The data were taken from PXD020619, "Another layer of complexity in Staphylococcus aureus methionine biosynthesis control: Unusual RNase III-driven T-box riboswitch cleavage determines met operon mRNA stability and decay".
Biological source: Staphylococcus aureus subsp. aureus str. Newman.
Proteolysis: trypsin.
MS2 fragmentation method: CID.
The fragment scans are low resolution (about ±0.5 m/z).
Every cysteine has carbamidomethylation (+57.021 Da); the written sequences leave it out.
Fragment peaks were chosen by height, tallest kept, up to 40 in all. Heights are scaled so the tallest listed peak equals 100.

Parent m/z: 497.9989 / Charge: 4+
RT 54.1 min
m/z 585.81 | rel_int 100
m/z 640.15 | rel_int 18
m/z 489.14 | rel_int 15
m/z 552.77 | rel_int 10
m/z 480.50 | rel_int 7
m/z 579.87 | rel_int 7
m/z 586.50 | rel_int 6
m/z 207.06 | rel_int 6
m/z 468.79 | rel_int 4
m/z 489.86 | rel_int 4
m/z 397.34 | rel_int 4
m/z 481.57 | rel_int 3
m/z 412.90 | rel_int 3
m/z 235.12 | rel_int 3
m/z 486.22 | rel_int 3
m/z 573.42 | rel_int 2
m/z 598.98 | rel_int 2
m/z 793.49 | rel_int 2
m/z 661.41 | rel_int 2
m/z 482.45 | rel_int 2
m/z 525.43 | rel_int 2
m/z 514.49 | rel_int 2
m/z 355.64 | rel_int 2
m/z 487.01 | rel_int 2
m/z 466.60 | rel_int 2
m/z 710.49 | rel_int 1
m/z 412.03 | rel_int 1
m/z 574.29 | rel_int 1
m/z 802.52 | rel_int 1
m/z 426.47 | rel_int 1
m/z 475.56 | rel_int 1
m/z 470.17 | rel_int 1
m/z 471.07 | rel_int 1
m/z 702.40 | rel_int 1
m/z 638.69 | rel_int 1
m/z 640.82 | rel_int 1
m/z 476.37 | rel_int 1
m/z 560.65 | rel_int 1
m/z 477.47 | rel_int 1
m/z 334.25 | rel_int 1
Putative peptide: AYVDHPQTHFPLNEQGK[Label:13C(6)15N(2)]
Estimated confidence: very high
Mods: a heavy SILAC label on K17
Molecular formula: C83[13C]6H129N23[15N]2O27
Monoisotopic mass: 1987.9632 Da
Mass error: +1.7 ppm
Matched intensity: 66%
Cleavages seen: 5 of 16
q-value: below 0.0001
From protein: 33 kDa chaperonin (hslO, A6QEG4)
Species: Staphylococcus aureus
Measured neutral mass: 1987.966 Da
Order not shown by the fragments: D4-H5, P6-F10, P11-K17
Interpreted peaks:
- y15 3+, 585.81
- y16 3+, 640.15
- y14 3+, 552.77
- b5, 586.50
- a2, 207.06
- y12 3+, 468.79
- b2, 235.12
- b10 2+, 598.98
- y7, 793.49